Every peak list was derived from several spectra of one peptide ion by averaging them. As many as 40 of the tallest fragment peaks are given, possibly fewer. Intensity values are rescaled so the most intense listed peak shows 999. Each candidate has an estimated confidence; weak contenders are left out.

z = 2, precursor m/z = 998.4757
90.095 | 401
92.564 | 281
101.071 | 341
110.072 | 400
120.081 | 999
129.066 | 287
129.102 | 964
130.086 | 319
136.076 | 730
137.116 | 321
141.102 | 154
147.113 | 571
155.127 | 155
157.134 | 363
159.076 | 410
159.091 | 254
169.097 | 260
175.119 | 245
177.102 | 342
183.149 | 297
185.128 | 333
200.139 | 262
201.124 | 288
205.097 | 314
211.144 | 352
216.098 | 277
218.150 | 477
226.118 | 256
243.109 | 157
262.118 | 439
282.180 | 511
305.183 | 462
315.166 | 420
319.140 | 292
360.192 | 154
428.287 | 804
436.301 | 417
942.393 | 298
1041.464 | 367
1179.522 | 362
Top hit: SAVGFNIQLNDCDTNVASK
Match confidence: 0.90
PTMs: none | Intensity explained: 34% | Bonds covered: 5 of 18 | Organism: Escherichia coli | Residues whose order the peaks leave open: S1-A2, V3-G4, F5-Q8, L9-V16, A17-S18
Annotation:
90.095 | 401 "unknown"
92.564 | 281 "unknown"
101.071 | 341 "immonium Q"
110.072 | 400 "unknown"
120.081 | 999 "immonium F"
129.066 | 287 "unknown"
129.102 | 964 "y1-H2O"
130.086 | 319 "y1-NH3"
136.076 | 730 "unknown"
137.116 | 321 "unknown"
141.102 | 154 "unknown"
147.113 | 571 "y1"
155.127 | 155 "unknown"
157.134 | 363 "unknown"
159.076 | 410 "b2"
159.091 | 254 "unknown"
169.097 | 260 "unknown"
175.119 | 245 "unknown"
177.102 | 342 "unknown"
183.149 | 297 "unknown"
185.128 | 333 "unknown"
200.139 | 262 "unknown"
201.124 | 288 "unknown"
205.097 | 314 "unknown"
211.144 | 352 "unknown"
216.098 | 277 "unknown"
218.150 | 477 "unknown"
226.118 | 256 "unknown"
243.109 | 157 "unknown"
262.118 | 439 "unknown"
282.180 | 511 "unknown"
305.183 | 462 "y3"
315.166 | 420 "b4"
319.140 | 292 "int GFN"
360.192 | 154 "unknown"
428.287 | 804 "unknown"
436.301 | 417 "unknown"
942.393 | 298 "unknown"
1041.464 | 367 "unknown"
1179.522 | 362 "y11"

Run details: Sample organism: Escherichia coli. Spectra were acquired by HCD fragmentation.